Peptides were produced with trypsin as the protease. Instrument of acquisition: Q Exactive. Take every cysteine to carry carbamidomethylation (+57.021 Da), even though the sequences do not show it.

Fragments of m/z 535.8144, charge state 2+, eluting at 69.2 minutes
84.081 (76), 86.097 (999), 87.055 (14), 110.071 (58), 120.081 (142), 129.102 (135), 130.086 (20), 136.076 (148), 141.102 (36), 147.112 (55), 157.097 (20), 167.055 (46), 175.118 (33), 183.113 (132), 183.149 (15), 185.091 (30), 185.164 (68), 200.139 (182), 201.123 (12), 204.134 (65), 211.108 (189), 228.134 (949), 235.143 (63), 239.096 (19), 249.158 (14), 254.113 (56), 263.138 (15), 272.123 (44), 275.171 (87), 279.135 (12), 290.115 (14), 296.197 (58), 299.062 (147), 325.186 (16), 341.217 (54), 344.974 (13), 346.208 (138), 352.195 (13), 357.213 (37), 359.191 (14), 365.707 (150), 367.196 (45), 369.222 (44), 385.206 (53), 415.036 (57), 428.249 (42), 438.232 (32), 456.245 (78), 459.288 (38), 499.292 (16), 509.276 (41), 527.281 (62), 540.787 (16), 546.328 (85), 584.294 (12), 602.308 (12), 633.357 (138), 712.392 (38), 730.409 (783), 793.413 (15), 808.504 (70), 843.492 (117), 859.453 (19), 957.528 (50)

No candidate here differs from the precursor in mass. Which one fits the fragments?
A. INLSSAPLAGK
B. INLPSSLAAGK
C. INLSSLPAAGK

Option: B; peptide: INLPSSLAAGK. A count of matched b and y ions gives 10 for A, 13 for B and 11 for C.

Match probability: 0.99
Peak labels:
84.081: imm(K-NH3)
86.097: imm(L/I)
87.055: imm(N)
129.102: y1-H2O
130.086: y1-NH3
147.112: y1
157.097: internal PS-CO
183.113: internal SL-H2O
185.091: internal PS
200.139: a2
201.123: internal SL
204.134: y2
211.108: b2-NH3
228.134: b2
254.113: internal PSS-H2O
272.123: internal PSS
275.171: y3
325.186: internal NLP
341.217: b3
346.208: y4
359.191: internal SSLA
365.707: y8++
385.206: internal LPSS
456.245: internal PSSLA
459.288: y5
527.281: internal PSSLAA
546.328: y6
633.357: y7
712.392: y8-H2O
730.409: y8
843.492: y9
957.528: y10